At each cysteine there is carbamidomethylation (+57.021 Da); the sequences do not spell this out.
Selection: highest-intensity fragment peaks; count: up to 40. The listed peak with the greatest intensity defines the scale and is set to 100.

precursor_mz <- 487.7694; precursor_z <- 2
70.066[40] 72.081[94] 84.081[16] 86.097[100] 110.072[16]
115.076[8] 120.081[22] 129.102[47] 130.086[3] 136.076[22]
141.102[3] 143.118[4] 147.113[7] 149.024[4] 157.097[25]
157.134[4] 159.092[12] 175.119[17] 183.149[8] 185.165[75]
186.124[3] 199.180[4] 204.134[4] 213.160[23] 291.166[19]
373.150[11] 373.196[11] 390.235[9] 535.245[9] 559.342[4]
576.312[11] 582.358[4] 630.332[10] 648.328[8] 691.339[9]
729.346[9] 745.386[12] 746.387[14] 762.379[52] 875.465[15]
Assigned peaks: y1 +K (147.113), y2 +G (204.134), y3 +S (291.166), y4 +V (390.235), y5 +W (576.312), y6 +D (691.339), y7 +A (762.379), y8 +L (875.465), b2 +VL (213.160), y1-H2O (129.102), y1-NH3 (130.086), y2-H2O (186.124), a2 (185.165), internal ADW (373.150), immonium V (72.081), immonium K-NH3 (84.081), immonium L/I (86.097), immonium W (159.092)
First choice: VLADWVSGK (very high)
Mass error: +1.0 ppm; Protein match: Guanine nucleotide-binding protein-like 3-like protein (GNL3L, Q9NVN8); Measured neutral mass: 973.524 Da

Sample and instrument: The sample was prepared from Homo sapiens. The sample: run type: fraction series; strain: MHCC97H; material: cells; health: hepatocellular carcinoma; method: Q Exactive, data-dependent LC-MS/MS; fraction: fraction 12. The peptide ions were fragmented by HCD.